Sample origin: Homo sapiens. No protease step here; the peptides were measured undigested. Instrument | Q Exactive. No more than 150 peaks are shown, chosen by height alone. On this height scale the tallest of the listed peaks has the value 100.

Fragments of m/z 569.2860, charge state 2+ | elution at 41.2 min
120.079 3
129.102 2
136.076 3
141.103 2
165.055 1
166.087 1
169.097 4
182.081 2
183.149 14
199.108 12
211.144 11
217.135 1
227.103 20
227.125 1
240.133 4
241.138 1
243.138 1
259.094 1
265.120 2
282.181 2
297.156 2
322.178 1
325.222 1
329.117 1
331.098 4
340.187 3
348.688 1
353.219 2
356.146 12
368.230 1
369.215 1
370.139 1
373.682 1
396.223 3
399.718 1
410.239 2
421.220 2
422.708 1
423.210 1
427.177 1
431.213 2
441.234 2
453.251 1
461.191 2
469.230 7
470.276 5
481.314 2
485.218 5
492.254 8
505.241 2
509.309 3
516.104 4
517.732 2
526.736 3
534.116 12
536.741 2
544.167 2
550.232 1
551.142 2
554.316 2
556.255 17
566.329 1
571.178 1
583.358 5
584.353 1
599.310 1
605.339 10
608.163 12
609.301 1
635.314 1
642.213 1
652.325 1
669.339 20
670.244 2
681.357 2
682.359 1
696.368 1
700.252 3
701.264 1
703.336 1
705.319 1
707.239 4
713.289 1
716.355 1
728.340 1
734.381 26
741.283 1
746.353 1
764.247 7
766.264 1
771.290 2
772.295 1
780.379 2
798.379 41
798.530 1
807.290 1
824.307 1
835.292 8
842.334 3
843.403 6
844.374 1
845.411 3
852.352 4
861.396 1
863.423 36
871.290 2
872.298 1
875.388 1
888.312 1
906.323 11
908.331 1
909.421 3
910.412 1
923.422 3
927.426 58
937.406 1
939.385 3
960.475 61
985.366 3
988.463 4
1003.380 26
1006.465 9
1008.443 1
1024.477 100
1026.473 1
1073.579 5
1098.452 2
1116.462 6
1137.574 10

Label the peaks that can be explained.
182.08 y1 | 329.12 y2 | 485.22 y3 | 556.26 y4 | 669.34 y5 | 798.38 y6 | 927.43 y7 | 1024.48 y8 | 211.14 b2 | 340.19 b3 | 469.23 b4 | 265.12 y2-CH4SO | 421.22 y3-CH4SO | 492.25 y4-CH4SO | 605.34 y5-CH4SO | 734.38 y6-CH4SO | 780.38 y6-H2O | 863.42 y7-CH4SO | 909.42 y7-H2O | 960.48 y8-CH4SO | 1006.47 y8-H2O | 322.18 b3-H2O | 396.22 b7-H2O++ | 183.15 a2 | 441.23 a4 | 199.11 internal PE-CO | 227.10 internal PE | 259.09 internal EE | 356.15 internal PEE | 470.28 internal ELAR | 696.37 internal PEELAR | 136.08 Y immonium

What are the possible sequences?
LPEELARM[Oxidation]Y, probability 0.99